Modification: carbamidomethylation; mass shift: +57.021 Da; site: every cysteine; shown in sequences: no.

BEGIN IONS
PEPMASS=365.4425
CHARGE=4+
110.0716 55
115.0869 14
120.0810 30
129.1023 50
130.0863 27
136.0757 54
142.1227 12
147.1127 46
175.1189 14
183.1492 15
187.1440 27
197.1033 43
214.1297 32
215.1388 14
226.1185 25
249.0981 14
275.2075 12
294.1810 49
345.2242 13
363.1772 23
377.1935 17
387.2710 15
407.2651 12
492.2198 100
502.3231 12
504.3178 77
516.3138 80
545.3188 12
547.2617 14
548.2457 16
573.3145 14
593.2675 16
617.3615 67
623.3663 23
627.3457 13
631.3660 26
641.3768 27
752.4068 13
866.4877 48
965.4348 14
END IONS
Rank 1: GRYDTPQHPIFK [secure]
Modifications: none | Molecular formula: C67H99N19O18 | Neutral mass: 1457.741 Da | Order not fixed by the main ion series: G1-R2, P6-Q7
Explained peaks: 110.0716 [imm H], 120.0810 [imm F], 129.1023 [y1-H2O+], 130.0863 [y1-NH3+], 136.0757 [imm Y], 147.1127 [y1+], 197.1033 [b2-NH3+], 214.1297 [b2+], 226.1185 [internal-PQ], 294.1810 [y2+], 363.1772 [internal-PQH], 377.1935 [b3+], 407.2651 [y3+], 492.2198 [b4+], 504.3178 [y4+], 573.3145 [internal-PQHPI], 593.2675 [b5+], 641.3768 [y5+], 752.4068 [y6-NH3+], 866.4877 [y7+]

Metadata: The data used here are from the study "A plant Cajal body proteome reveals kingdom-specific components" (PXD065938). The sample was sourced from Nicotiana benthamiana. Sample details: material: leaf; extract: streptavidin-enriched biotinylated proteins; treatment: biotin labelling; method: Q Exactive HF, top7; pooled peak list. The proteins had been digested by trypsin. Note that fragments of known charge are reported as if singly charged.